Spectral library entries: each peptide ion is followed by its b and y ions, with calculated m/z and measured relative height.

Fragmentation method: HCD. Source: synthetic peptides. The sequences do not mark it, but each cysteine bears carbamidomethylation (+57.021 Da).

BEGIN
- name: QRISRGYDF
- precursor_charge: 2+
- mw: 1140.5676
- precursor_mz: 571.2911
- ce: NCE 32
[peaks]
166.086 | 10 = y1
281.113 | 10 = y2
321.196 | 5 = b5^2
431.238 | 5 = b7^2
488.752 | 100 = b8^2
744.331 | 5 = y6
857.415 | 10 = y7
END

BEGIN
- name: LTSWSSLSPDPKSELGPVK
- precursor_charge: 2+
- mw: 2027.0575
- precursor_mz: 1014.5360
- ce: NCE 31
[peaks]
147.113 | 6 = y1
215.139 | 8 = b2
302.171 | 5 = b3
343.234 | 9 = y3
400.255 | 24 = y4
477.785 | 1 = y9^2
488.250 | 4 = b4
513.340 | 16 = y5
575.282 | 4 = b5
583.824 | 1 = y11^2
642.382 | 6 = y6
662.314 | 5 = b6
683.882 | 1 = y13^2
727.398 | 4 = y14^2
729.414 | 12 = y7
770.914 | 8 = y15^2
775.398 | 4 = b7
862.430 | 6 = b8
863.954 | 6 = y16^2
907.470 | 8 = y17^2
941.483 | 2 = b18^2
954.562 | 100 = y9
957.994 | 4 = y18^2
1069.589 | 2 = y10
1074.510 | 6 = b10
1166.642 | 63 = y11
1253.674 | 46 = y12
1366.758 | 9 = y13
1453.790 | 9 = y14
1540.822 | 11 = y15
END

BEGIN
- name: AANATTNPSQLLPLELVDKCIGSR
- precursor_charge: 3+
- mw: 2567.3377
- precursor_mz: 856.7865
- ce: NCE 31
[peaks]
143.081 | 9 = b2
175.119 | 2 = y1
257.124 | 32 = b3
319.172 | 5 = y3
328.162 | 16 = b4
360.695 | 1 = y6^2
429.209 | 6 = b5
432.257 | 3 = y4
524.284 | 3 = y9^2
530.257 | 2 = b6
588.806 | 2 = y10^2
592.287 | 7 = y5
644.300 | 3 = b7
693.874 | 30 = y12^2
720.382 | 22 = y6
750.416 | 11 = y13^2
806.958 | 6 = y14^2
835.409 | 12 = y7
870.987 | 2 = y15^2
914.503 | 6 = y16^2
934.477 | 9 = y8
963.030 | 50 = y17^2
1020.051 | 11 = y18^2
1047.562 | 12 = y9
1069.527 | 1 = b11
1070.575 | 13 = y19^2
1121.099 | 10 = y20^2
1156.618 | 3 = y21^2
1176.604 | 8 = y10
1213.639 | 2 = y22^2
1289.688 | 3 = y11
1386.741 | 100 = y12
1499.825 | 13 = y13
1612.909 | 6 = y14
1925.052 | 1 = y17
END

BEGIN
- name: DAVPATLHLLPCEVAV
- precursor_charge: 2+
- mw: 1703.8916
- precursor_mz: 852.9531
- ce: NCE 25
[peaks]
118.086 | 2 = y1
187.071 | 19 = b2
189.123 | 13 = y2
286.140 | 26 = b3
288.192 | 6 = y3
383.193 | 2 = b4
417.234 | 2 = y4
555.277 | 1 = b6
577.265 | 2 = y5
644.840 | 2 = b12^2
668.361 | 2 = b7
674.318 | 78 = y6
709.361 | 37 = b13^2
710.387 | 38 = y13^2
758.895 | 29 = b14^2
759.921 | 2 = y14^2
787.402 | 4 = y7
794.414 | 21 = b15^2
805.420 | 2 = b8
918.504 | 9 = b9
1031.588 | 100 = b10
1037.545 | 2 = y9
1128.641 | 1 = b11
1251.677 | 1 = y11
1288.672 | 2 = b12
1417.714 | 7 = b13
1419.766 | 13 = y13
1516.783 | 3 = b14
END

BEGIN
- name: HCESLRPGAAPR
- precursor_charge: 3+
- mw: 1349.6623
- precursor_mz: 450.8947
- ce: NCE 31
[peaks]
175.119 | 3 = y1
272.172 | 2 = y2
284.664 | 3 = y6^2
298.097 | 7 = b2
392.182 | 5 = b6^2
414.246 | 1 = y4
419.256 | 1 = y8^2
462.772 | 12 = y9^2
471.267 | 3 = y5
504.738 | 2 = b9^2
514.171 | 2 = b4
527.294 | 28 = y10^2
540.256 | 4 = b10^2
568.320 | 21 = y6
607.309 | 100 = y11^2
END

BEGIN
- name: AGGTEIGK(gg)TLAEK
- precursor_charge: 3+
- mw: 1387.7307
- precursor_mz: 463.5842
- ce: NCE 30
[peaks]
129.066 | 37 = b2
147.113 | 100 = y1
186.087 | 6 = b3
276.155 | 18 = y2
347.193 | 37 = y3
402.235 | 15 = y6^2
416.178 | 7 = b5
430.745 | 10 = y7^2
460.277 | 18 = y4
487.287 | 17 = y8^2
561.324 | 54 = y5
602.333 | 16 = y10^2
630.843 | 22 = y11^2
659.354 | 27 = y12^2
803.462 | 18 = y6
860.484 | 83 = y7
973.568 | 22 = y8
1042.553 | 9 = b10
1102.610 | 8 = y9
END

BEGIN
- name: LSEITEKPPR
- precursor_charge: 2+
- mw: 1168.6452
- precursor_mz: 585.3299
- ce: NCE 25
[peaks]
175.119 | 5 = y1
201.123 | 16 = b2
272.172 | 5 = y2
330.166 | 45 = b3
364.208 | 9 = y6^2
369.224 | 100 = y3
420.751 | 35 = y7^2
443.250 | 15 = b4
485.272 | 58 = y8^2
497.319 | 44 = y4
528.788 | 80 = y9^2
544.298 | 7 = b5
626.362 | 32 = y5
673.340 | 18 = b6
727.410 | 93 = y6
801.435 | 11 = b7
840.494 | 28 = y7
898.488 | 2 = b8
969.536 | 19 = y8
1056.568 | 9 = y9
END

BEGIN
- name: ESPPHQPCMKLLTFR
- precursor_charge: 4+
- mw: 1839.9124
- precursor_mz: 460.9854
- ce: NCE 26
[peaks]
175.119 | 3 = y1
217.082 | 3 = b2
322.187 | 4 = y2
325.205 | 1 = y5^2
389.212 | 6 = y9^3
423.235 | 15 = y3
454.773 | 3 = y7^2
477.585 | 23 = y11^3
509.936 | 85 = y12^3
534.788 | 3 = y8^2
536.319 | 14 = y4
542.287 | 100 = y13^3
571.297 | 4 = y14^3
583.315 | 25 = y9^2
647.344 | 4 = y10^2
649.403 | 11 = y5
715.873 | 5 = y11^2
764.400 | 4 = y12^2
777.498 | 2 = y6
908.539 | 1 = y7
1165.622 | 1 = y9
END

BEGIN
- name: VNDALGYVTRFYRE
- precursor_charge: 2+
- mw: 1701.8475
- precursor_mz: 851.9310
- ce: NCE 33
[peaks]
214.119 | 8 = b2
304.162 | 3 = y2
329.146 | 25 = b3
400.183 | 15 = b4
467.225 | 2 = y3
567.291 | 2 = y8^2
595.801 | 3 = y9^2
614.293 | 6 = y4
652.343 | 5 = y10^2
687.862 | 100 = y11^2
700.354 | 2 = b12^2
745.375 | 8 = y12^2
778.404 | 13 = b13^2
802.397 | 7 = y13^2
970.510 | 3 = y7
1089.569 | 3 = b10
1190.595 | 4 = y9
1236.637 | 2 = b11
1399.700 | 2 = b12
END

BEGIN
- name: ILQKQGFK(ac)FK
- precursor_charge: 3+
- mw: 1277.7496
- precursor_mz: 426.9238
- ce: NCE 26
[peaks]
147.113 | 9 = y1
227.175 | 11 = b2
294.181 | 12 = y2
462.769 | 23 = y7^2
464.287 | 14 = y3
526.798 | 34 = y8^2
583.340 | 100 = y9^2
611.355 | 7 = y4
668.377 | 35 = y5
796.435 | 29 = y6
924.530 | 29 = y7
END

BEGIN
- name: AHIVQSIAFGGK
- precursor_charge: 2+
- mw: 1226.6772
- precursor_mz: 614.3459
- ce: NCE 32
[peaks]
147.113 | 3 = y1
204.134 | 5 = y2
209.103 | 100 = b2
261.156 | 12 = y3
322.187 | 43 = b3
408.224 | 15 = y4
421.256 | 6 = b4
479.261 | 13 = y5
549.314 | 2 = b5
578.827 | 9 = y11^2
592.345 | 3 = y6
636.346 | 2 = b6
679.377 | 8 = y7
749.430 | 1 = b7
807.436 | 7 = y8
820.468 | 2 = b8
906.504 | 21 = y9
1019.588 | 17 = y10
END

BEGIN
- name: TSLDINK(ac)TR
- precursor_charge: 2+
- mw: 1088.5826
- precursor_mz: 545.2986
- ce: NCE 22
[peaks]
175.119 | 13 = y1
189.087 | 36 = b2
276.167 | 18 = y2
302.171 | 7 = b3
417.198 | 37 = b4
446.272 | 13 = y3
451.259 | 76 = y7^2
494.775 | 15 = y8^2
530.282 | 19 = b5
560.315 | 77 = y4
673.399 | 43 = y5
788.426 | 100 = y6
901.510 | 51 = y7
END

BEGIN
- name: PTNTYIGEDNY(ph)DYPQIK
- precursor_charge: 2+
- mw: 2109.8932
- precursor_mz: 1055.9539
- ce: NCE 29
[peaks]
147.113 | 4 = y1
199.108 | 9 = b2
260.197 | 9 = y2
313.151 | 22 = b3
414.198 | 30 = b4
485.308 | 82 = y4
577.262 | 34 = b5
648.372 | 38 = y5
690.346 | 26 = b6
763.398 | 9 = y6
876.410 | 4 = b8
1120.471 | 16 = y8
1235.498 | 13 = y9
1348.509 | 4 = b11
1364.541 | 11 = y10
1421.562 | 100 = y11
1463.536 | 10 = b12
1534.646 | 40 = y12
1626.600 | 5 = b13
1697.709 | 11 = y13
1798.757 | 4 = y14
END